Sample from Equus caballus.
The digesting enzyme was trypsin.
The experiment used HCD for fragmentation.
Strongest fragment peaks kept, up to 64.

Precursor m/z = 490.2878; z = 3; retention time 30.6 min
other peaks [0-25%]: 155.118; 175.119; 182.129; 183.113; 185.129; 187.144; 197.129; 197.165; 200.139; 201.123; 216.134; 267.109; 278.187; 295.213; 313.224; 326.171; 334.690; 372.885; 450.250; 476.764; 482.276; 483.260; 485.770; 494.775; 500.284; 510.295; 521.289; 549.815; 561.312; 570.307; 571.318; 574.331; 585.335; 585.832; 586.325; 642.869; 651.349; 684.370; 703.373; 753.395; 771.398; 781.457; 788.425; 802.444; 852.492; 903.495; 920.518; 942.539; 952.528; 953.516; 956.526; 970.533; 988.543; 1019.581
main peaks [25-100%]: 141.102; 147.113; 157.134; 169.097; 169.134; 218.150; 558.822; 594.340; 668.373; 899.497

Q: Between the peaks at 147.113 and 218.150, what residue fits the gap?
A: The peaks are 71.037 apart, matching alanine (A) with residue mass 71.037.

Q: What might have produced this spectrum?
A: ALPAPVERTTSKAK
Reliability: confident

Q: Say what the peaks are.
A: 147.113 = y1, 218.150 = y2, 920.518 = y8, 1019.581 = y9, 510.295 = y9^2+, 558.822 = y10^2+, 594.340 = y11^2+, 642.869 = y12^2+, 185.129 = b2, 200.139 = y2-H2O, 201.123 = y2-NH3, 903.495 = y8-NH3, 549.815 = y10-H2O^2+, 585.335 = y11-H2O^2+, 585.832 = y11-NH3^2+, 157.134 = a2, 326.171 = int(PVE), 482.276 = int(PVER), 684.370 = int(PVERTT)